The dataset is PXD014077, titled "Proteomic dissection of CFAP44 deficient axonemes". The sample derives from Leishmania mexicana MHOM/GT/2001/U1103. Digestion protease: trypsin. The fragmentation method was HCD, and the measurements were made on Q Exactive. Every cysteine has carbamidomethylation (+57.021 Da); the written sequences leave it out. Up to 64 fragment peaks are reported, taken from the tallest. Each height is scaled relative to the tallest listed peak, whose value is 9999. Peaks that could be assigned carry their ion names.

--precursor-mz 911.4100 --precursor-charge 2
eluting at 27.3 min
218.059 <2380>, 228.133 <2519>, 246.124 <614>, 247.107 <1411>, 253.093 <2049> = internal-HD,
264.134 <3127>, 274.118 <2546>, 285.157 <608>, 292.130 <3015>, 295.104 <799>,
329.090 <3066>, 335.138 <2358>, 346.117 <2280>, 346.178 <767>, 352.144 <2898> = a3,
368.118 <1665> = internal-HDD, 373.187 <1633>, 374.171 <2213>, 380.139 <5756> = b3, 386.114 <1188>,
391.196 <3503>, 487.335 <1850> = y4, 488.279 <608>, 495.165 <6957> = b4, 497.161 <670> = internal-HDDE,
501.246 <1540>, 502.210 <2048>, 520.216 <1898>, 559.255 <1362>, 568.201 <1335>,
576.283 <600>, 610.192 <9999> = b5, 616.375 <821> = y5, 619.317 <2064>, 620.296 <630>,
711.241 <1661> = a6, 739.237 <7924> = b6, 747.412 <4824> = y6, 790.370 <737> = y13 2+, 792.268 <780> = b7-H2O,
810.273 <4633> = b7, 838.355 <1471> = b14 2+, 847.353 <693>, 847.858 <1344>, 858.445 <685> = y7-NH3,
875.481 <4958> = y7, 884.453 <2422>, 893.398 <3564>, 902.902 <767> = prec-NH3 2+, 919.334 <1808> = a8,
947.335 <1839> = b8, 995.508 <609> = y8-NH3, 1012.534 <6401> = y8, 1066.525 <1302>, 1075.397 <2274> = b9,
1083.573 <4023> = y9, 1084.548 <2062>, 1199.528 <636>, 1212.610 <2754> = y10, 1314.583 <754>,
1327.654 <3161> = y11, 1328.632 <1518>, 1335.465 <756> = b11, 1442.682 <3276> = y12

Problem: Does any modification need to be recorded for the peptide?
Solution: Affirmative: cyclisation to pyroglutamate on the N-terminus.

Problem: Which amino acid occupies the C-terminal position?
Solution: Lysine, written K.

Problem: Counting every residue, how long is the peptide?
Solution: 15 amino acid residues.

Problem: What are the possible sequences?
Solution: {"(pyro)-QMHDDEAHQMEALRK": "90%"}

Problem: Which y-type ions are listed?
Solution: y4, y5, y6, y7, y8, y9, y10, y11, y12 and y13.

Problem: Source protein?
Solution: Trichohyalin-plectin-homology domain-containing protein (LMXM_36_4910, E9ATS5), residues 137 to 151.